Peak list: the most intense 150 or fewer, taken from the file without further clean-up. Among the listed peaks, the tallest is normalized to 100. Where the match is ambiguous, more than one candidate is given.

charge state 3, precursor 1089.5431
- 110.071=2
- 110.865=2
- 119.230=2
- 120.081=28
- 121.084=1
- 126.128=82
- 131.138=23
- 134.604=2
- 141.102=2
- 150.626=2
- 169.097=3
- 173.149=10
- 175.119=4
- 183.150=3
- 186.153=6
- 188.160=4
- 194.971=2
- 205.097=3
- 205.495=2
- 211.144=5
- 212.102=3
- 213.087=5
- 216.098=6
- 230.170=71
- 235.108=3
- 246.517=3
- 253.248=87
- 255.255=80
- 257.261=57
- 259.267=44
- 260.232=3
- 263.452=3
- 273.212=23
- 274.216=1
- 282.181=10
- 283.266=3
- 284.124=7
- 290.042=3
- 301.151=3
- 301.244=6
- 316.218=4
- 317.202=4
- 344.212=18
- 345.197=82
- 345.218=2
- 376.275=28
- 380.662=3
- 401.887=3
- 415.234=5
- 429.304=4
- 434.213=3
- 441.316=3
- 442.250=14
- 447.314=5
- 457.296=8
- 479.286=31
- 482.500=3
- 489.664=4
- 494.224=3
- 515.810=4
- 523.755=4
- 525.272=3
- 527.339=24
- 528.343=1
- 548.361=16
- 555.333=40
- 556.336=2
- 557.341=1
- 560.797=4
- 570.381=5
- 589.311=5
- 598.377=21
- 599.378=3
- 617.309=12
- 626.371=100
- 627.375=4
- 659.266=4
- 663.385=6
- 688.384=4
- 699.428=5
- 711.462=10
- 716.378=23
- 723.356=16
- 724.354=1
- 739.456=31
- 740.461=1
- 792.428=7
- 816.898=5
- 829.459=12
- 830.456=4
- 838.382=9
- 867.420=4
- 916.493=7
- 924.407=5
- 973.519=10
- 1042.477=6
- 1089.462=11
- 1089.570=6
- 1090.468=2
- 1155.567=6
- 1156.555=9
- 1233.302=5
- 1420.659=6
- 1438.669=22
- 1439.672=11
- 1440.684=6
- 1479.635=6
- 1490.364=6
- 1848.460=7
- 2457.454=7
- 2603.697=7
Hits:
1. (tmt)-EGNSVLSGFSSEFLAQTFNTEEDTAK(tmt) (90%)
Modified residues: a TMT 6/10/11-plex tag on the N-terminus and a TMT 6/10/11-plex tag on K26; Elemental formula: C137[13C]8H222N32[15N]2O51; Theoretical neutral mass: 3265.6032 Da; Precursor error: +1.3 ppm; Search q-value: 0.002; Observed mass: 3265.607 Da; Specificity: one end was not made by the enzyme; Order taken from the database: E1-S4, F9-E21
Matched peaks:
| m/z | ion |
|---|---|
| 120.081 | immonium F |
| 121.084 | immonium F M+1 |
| 126.128 | reporter ion |
| 131.138 | reporter ion |
| 230.170 | whole tag |
| 376.275 | y1 |
| 429.304 | y2-18 |
| 447.314 | y2 |
| 548.361 | y3 |
| 589.311 | a4 |
| 617.309 | b4 |
| 663.385 | y4 |
| 688.384 | a5 |
| 716.378 | b5 |
| 792.428 | y5 |
| 829.459 | b6 |
| 830.456 | b6 M+1 |
| 916.493 | b7 |
| 973.519 | b8 |

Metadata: Species: Lathyrus oleraceus subsp. oleraceus. Experimental condition: material: seed protein isolate. Proteolysis: trypsin. Analysis was carried out on Q Exactive.